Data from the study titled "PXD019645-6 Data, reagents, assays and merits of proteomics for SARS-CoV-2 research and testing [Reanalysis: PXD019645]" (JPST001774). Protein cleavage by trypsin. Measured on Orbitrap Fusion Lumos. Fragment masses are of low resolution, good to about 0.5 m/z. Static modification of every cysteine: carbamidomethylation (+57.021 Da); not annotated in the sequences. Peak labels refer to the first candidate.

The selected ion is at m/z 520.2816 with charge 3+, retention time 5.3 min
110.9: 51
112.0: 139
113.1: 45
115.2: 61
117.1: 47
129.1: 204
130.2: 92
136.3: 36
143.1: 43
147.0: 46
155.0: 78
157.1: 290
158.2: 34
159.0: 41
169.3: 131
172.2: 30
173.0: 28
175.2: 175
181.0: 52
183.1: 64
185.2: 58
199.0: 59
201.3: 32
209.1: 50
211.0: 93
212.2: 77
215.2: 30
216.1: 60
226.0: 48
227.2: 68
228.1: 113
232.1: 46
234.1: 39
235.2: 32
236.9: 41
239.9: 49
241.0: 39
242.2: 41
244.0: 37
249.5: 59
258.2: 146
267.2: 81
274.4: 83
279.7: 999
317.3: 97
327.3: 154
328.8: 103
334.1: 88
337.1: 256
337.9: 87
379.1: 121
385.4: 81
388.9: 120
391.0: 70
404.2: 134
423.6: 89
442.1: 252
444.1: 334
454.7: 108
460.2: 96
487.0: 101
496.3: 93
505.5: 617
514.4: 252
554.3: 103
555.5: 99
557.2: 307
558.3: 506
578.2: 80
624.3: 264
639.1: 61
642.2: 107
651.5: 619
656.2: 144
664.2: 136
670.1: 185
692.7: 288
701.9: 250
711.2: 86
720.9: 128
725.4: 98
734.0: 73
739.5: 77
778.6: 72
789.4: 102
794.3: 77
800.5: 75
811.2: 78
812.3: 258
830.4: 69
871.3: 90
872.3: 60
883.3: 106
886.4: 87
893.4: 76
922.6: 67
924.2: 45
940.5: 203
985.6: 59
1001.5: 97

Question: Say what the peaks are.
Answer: y1 at 175.2 | y4 at 558.3 | y5^2+ at 337.1 | y11^2+ at 651.5 | b2 at 258.2 | b5 at 557.2 | b6 at 670.1 | b7^2+ at 379.1 | b8 at 886.4 | b9 at 1001.5 | b12^2+ at 692.7 | y3-17 at 442.1 | y5-17 at 656.2 | b4 or b8^2+ at 444.1 | precursor-18^3+ at 514.4

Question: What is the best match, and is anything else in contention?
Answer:
1) TRADLISEDVQRR, 99%

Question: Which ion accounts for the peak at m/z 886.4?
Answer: m/z: 886.4 | Ion: b8 | Description: the first 8 residues (TRADLISE), charge 1+

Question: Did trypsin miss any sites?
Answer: 2 left uncut: after R2 and R12.

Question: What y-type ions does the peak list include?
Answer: y1, y4, y5 and y11.

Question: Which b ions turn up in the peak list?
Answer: b2, b5, b6, b7, b8, b9 and b12.